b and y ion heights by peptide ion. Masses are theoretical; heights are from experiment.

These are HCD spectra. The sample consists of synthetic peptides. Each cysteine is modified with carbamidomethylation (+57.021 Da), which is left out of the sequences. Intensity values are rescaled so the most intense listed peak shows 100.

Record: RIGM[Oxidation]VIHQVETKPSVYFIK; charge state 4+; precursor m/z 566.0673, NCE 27
- 147.113=30 = y1
- 412.234=20 = b7^2
- 427.245=100 = y7^2
- 476.263=30 = b8^2
- 525.797=30 = b9^2
- 541.816=10 = y9^2
- 573.318=20 = b5
- 590.319=70 = b10^2
- 640.843=30 = b11^2
- 655.871=10 = y11^2
- 668.024=10 = b17^3
- 669.397=10 = y5
- 686.402=10 = b6
- 704.890=40 = b12^2
- 719.901=10 = y12^2
- 756.429=20 = y6
- 788.430=30 = y13^2
- 853.482=70 = y7

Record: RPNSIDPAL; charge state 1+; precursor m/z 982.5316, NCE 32
- 254.161=3 = b2
- 568.320=1 = b5
- 683.347=100 = b6
- 851.437=1 = b8

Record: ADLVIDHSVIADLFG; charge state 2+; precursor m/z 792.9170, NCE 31
- 187.071=6 = b2
- 223.108=79 = y2
- 300.155=55 = b3
- 336.192=6 = y3
- 399.224=14 = b4
- 475.751=7 = b9^2
- 512.308=3 = b5
- 522.256=1 = y5
- 532.293=13 = b10^2
- 567.811=4 = b11^2
- 625.325=10 = b12^2
- 627.335=2 = b6
- 764.394=11 = b7
- 851.426=40 = b8
- 950.494=56 = b9
- 1063.578=38 = b10
- 1134.615=14 = b11
- 1249.642=100 = b12
- 1362.726=31 = b13

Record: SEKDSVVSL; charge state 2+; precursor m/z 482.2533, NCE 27
- 132.102=26 = y1
- 217.082=4 = b2
- 219.134=100 = y2
- 318.202=4 = y3
- 323.656=1 = b6^2
- 345.177=2 = b3
- 373.190=2 = b7^2
- 416.706=7 = b8^2
- 460.204=7 = b4
- 547.236=4 = b5
- 646.304=41 = b6
- 745.373=47 = b7
- 747.425=8 = y7
- 832.405=14 = b8